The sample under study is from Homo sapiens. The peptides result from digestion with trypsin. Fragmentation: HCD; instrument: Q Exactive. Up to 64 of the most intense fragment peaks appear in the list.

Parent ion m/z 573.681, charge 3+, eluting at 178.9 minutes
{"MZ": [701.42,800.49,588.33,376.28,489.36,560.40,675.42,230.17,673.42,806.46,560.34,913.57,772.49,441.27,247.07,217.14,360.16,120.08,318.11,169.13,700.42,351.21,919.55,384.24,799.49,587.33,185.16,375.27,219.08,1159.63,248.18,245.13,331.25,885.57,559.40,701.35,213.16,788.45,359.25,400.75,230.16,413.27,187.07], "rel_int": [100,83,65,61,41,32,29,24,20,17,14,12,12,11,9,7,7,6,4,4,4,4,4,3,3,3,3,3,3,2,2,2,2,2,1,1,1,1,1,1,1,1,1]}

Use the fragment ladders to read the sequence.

The precursor m/z of 573.681 at charge 3+ translates to a neutral mass of 1718.021 Da.

y series, C-terminal end first, starting from the mass of water plus a proton (19.018):
y1 376.28: +357.26 = K(+229.16)
y2 489.36: +113.08 = L/I
y3 560.40: +71.04 = A
y4 675.42: +115.02 = D
y5 806.46: +131.04 = M
y6 919.55: +113.09 = L/I
Interval from the last y ion to the full peptide (MH+): 799.48 = an unassigned stretch

b fragments, read from the N-terminus, starting with one proton (1.007):
b2 384.24: +383.23 = a gap that fits G + P, after taking off the terminal +229.16 (order open)
b3 441.27: +57.03 = G
b4 588.33: +147.06 = F
b5 701.42: +113.09 = L/I
b6 800.49: +99.07 = V
b7 913.57: +113.08 = L/I
b9 1159.63: +246.06 = a gap that fits D + M (order open)
The whole peptide (MH+ - H2O) lies 541.39 above the last b ion, matching an unassigned stretch

Putting the steps together: {383.23}GFLVLMDALK(tmt). This is not a full sequence. Any L could be I.

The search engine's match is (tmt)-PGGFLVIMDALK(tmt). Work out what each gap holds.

383.23 Da is (tmt)-PG, whose residues add up to 383.237.
Whole peptide: calculated 1718.021 Da, measured 1718.021.

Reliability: very strong
Interpreted peaks: immonium F at 120.08, internal-LV-CO at 185.16, internal-DA at 187.07, internal-LV at 213.16, internal-IM-CO at 217.14, internal-MD-CO at 219.08, tag ion at 230.17, internal-IM at 245.13, internal-MD at 247.07, internal-MDA at 318.11, y1-NH3 at 359.25, internal-IMD at 360.16, y1 at 376.28, b2 at 384.24, a3 at 413.27, b3 at 441.27, y2 at 489.36, a4 at 560.34, y3 at 560.40, b4 at 588.33, a5 at 673.42, y4 at 675.42, b5 at 701.42, a6 at 772.49, y5-H2O at 788.45, b6 at 800.49, y5 at 806.46, a7 at 885.57, b7 at 913.57, y6 at 919.55, b9 at 1159.63